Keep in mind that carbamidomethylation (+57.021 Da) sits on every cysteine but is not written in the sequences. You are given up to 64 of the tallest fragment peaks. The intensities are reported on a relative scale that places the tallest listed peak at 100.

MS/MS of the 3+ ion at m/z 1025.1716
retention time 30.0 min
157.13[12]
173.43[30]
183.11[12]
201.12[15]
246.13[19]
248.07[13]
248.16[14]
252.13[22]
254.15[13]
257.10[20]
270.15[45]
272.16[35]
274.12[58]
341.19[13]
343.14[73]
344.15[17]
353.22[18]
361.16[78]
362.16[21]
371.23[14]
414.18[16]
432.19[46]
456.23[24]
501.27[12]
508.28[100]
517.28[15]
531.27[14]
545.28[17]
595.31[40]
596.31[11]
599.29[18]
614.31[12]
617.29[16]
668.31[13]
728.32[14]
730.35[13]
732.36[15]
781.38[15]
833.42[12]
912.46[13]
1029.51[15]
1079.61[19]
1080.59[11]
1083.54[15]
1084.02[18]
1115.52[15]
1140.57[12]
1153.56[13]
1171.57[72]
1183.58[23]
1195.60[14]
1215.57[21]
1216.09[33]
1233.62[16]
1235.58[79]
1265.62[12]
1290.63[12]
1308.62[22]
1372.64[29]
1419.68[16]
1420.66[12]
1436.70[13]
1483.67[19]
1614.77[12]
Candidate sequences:
1. LCSLAVSLGDTETLIQHPASM(+15.99)THSPYTK 90%
PTMs: oxidation on M21; Monoisotopic mass: 3072.4896 Da; Error: +1.1 ppm; Share of listed intensity explained: 58%; Bond coverage: 12 of 27; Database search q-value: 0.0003; Source protein: L-methionine gamma-lyase (FN1419, Q8RDT4); Position in protein: 332-359; Organism: Fusobacterium nucleatum; Stretches of unproven order: L1-C2, L4-A5, V6-L8, G9-D10, T11-Q16, P18-M21, P25-Y26, T27-K28
Annotated peaks: int. SL-H2O at 183.11; int. SL at 201.12; a2 at 246.13; int. CS at 248.07; y2 at 248.16; int. SLA-H2O at 254.15; int. SLA at 272.16; b2 at 274.12; b3-H2O at 343.14; b3 at 361.16; int. SLAV at 371.23; int. CSLA at 432.19; b4-H2O at 456.23; y4 at 508.28; a5 at 517.28; b5 at 545.28; y5 at 595.31; y6 at 732.36; y7 at 833.42; y18++ at 1029.51; y20-CH4SO++ at 1083.54; y20++ at 1115.52; b22++ at 1171.57; y11 at 1235.58; y12 at 1372.64; y13-CH4SO at 1436.70; y13-NH3 at 1483.67

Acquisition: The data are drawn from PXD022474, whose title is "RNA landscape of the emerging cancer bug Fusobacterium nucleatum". Material from Fusobacterium nucleatum subsp. nucleatum ATCC 23726 was analysed. Conditions of this sample: strain: ATCC 23726. Digest: trypsin. Fragment spectra were generated by HCD and measured on Orbitrap Fusion.